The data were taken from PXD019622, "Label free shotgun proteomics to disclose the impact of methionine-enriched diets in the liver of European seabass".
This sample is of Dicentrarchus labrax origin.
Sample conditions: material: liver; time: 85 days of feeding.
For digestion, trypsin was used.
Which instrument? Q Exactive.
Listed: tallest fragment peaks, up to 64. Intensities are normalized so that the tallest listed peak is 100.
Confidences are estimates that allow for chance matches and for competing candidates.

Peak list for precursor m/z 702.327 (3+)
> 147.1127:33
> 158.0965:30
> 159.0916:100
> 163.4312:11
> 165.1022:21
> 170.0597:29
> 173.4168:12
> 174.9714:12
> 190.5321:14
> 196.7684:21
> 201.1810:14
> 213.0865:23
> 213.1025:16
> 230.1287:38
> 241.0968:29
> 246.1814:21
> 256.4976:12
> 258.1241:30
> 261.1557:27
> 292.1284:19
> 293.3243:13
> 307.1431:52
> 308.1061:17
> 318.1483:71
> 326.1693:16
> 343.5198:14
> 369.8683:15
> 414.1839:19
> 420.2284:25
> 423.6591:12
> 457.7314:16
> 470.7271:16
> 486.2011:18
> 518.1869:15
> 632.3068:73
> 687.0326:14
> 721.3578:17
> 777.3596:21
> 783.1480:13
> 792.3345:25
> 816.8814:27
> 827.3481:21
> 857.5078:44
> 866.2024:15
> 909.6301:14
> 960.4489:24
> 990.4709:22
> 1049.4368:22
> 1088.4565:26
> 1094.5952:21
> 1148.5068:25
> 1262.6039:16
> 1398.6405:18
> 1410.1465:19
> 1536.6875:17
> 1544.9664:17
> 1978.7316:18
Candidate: WATNPHHLVEQC(cam)PDIC(cam)K (high)
Modifications: carbamidomethylation on C12 and carbamidomethylation on C16; Formula: C91H137N27O27S2; Theoretical neutral mass: 2103.9619 Da; Intensity explained: 42%; Bond coverage: 10 of 16; Protein's organism: Dicentrarchus labrax; Order taken from the database: W1-A2, T3-N4, P5-H6, H7-L8, E10-Q11, P13-D14
Interpreted peaks: 147.1127 y1; 159.0916 immonium W; 230.1287 a2; 258.1241 b2; 307.1431 y2; 326.1693 int(PDI); 414.1839 b7-NH3++; 420.2284 y3; 470.7271 b8-NH3++; 486.2011 int(C(cam)PDI); 632.3068 y5; 777.3596 b13-NH3++; 792.3345 y6; 816.8814 y13++; 827.3481 b7-NH3; 1049.4368 y8; 1148.5068 y9; 1398.6405 y11